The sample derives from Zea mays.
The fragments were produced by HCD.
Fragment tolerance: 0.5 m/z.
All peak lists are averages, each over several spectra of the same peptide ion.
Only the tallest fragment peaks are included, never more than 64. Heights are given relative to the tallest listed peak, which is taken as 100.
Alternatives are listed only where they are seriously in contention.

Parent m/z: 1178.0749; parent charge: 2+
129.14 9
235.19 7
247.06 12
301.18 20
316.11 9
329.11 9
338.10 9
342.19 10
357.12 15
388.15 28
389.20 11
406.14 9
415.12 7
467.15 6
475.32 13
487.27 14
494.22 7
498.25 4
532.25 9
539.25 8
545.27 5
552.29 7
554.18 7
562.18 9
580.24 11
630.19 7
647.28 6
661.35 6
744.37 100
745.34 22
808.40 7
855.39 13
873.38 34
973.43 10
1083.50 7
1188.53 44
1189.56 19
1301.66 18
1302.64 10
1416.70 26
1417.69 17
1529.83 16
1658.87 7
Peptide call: VFSSYLELDLSEVEPC(cam)VSGPK [0.99]
Modifications: carbamidomethylation on C16; Chemical formula: C105H163N23O36S; Calculated mass: 2354.1352 Da; Residues whose order the peaks leave open: V1-F2, S3-L6, S11-V13, G19-K21
Annotation:
129.14 y1-H2O+
247.06 b2+
301.18 y3+
316.11 b3-H2O+
388.15 y4+
487.27 y5+
630.19 y6-NH3+
647.28 y6+
744.37 y7+
745.34 y7+ iso1
808.40 b7-H2O+
855.39 y8-H2O+
873.38 y8+
1083.50 y10-H2O+
1188.53 y11+
1189.56 y11+ iso1
1301.66 y12+
1302.64 y12+ iso1
1416.70 y13+
1417.69 y13+ iso1
1529.83 y14+
1658.87 y15+